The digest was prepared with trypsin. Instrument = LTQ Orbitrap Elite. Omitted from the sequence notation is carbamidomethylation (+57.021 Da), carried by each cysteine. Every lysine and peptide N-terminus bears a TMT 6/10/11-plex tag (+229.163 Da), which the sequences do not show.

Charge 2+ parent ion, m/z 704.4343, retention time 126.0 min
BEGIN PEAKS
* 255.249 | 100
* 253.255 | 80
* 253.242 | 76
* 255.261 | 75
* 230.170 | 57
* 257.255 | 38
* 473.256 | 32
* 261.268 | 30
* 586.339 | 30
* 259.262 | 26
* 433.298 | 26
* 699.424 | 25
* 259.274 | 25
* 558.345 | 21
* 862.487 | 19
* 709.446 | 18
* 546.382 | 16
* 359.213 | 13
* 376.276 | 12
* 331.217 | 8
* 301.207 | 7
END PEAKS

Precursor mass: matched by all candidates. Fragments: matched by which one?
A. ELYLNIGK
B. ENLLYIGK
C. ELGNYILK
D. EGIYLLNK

B; ENLLYIGK. Count the b and y ions that match: 5 for A, 9 for B, 2 for C and 2 for D.

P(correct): 0.99
Ions assigned: 376.276 y1, 433.298 y2, 546.382 y3, 709.446 y4, 359.213 b1, 473.256 b2, 586.339 b3, 699.424 b4, 862.487 b5, 331.217 a1, 558.345 a3, 230.170 cleaved tag